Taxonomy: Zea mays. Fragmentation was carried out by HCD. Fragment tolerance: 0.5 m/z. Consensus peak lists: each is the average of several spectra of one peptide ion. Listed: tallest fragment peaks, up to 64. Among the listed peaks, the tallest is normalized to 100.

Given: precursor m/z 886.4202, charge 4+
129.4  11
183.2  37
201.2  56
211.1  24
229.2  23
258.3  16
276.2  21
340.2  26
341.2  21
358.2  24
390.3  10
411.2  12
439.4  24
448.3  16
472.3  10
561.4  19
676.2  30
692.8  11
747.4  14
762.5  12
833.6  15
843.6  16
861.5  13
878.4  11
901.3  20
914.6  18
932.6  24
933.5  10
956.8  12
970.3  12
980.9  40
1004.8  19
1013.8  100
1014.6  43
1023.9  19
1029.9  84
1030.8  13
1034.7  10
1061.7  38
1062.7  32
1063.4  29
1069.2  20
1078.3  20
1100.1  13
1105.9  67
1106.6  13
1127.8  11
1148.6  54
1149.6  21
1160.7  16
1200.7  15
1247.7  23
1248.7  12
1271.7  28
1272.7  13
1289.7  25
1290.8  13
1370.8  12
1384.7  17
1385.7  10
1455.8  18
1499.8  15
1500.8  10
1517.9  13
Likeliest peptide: EVEVFSLREEAVEPQDMVAHVSEANGELGDEK
Probability: 99%
Mods: none | Explained intensity: 72%
Peak identities: 1013.8 is y19^2+; 1029.9 is y28^3+; 1105.9 is y30^3+; 201.2 is a2; 1148.6 is y11; 980.9 is y27^3+; 1061.7 is y10; 1062.7 is y10 isotope; 676.2 is y19^3+; 1271.7 is b11-H2O; 340.2 is b3-H2O; 1289.7 is b11; 932.6 is y9 or a8; 439.4 is b4-H2O; 211.1 is b2-H2O; 358.2 is b3; 1247.7 is y12; 229.2 is b2; 1149.6 is y11 isotope; 276.2 is y2; 1078.3 is y20^2+; 1069.2 is y20-H2O^2+; 901.3 is y17^2+; 561.4 is y5; 1455.8 is y14; 1384.7 is y13; 258.3 is y2-H2O; 448.3 is y4; 843.6 is y16^2+; 1499.8 is b13-H2O; 1200.7 is b10-H2O; 747.4 is y7; 1517.9 is b13; 861.5 is y8; 1272.7 is b11-H2O isotope; 1290.8 is b11 isotope; 1248.7 is y12 isotope; 1127.8 is y21^2+; 1385.7 is y13 isotope